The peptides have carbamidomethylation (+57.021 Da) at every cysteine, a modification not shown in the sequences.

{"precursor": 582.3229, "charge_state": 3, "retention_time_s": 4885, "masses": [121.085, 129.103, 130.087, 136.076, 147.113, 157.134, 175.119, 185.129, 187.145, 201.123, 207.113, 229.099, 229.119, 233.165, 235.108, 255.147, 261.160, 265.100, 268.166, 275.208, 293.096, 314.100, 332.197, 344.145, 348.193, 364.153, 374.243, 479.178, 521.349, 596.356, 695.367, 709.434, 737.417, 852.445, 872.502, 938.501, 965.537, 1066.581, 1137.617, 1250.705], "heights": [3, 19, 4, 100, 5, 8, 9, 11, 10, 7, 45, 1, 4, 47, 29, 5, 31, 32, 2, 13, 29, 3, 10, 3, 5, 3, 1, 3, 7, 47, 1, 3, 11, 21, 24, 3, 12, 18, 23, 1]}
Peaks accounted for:
| m/z | ion |
|---|---|
| 147.113 | y1 |
| 275.208 | y2 |
| 521.349 | y4 |
| 737.417 | y6 |
| 852.445 | y7 |
| 965.537 | y8 |
| 1066.581 | y9 |
| 1137.617 | y10 |
| 1250.705 | y11 |
| 235.108 | b2 |
| 348.193 | b3 |
| 129.103 | y1-H2O |
| 130.087 | y1-NH3 |
| 207.113 | a2 |
| 157.134 | int AL-CO |
| 185.129 | int AL |
| 201.123 | int LD-CO |
| 229.119 | int LD |
| 233.165 | int LF-CO |
| 261.160 | int LF |
| 332.197 | int ALF |
| 364.153 | int SEF |
| 374.243 | int LFL |
| 479.178 | int DSEF |
| 136.076 | immonium Y |
Top candidate: YALFLATLDSEFVKK
Certainty: very high, 99%
Also possible: none
Chemical formula: C84H129N17O23
Theoretical neutral mass: 1743.9447 Da
Error: +1.2 ppm
Backbone bonds with an ion: 11 of 14
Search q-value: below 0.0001
Source protein: Gamma-glutamyl peptidase 1 (GGP1, Q9M0A7)
Organism: Arabidopsis thaliana

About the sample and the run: The sample derives from Arabidopsis thaliana. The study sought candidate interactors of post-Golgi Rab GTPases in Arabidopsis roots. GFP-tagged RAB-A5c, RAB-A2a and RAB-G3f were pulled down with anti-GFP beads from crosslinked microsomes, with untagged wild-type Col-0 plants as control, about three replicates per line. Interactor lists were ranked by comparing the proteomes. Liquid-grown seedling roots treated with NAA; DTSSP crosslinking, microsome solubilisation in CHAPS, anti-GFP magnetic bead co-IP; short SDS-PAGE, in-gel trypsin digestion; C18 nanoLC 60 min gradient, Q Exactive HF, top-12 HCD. The sample: strain: Col-0; material: roots; treatment: naphthyl acetic acid; dose: 5 µM; time: 3 days after treatment (17 days growth); medium: 0.3x Murashige and Skoog, 1% sucrose, liquid; extract: anti-GFP co-immunoprecipitation of crosslinked microsomes. The sample was digested using trypsin.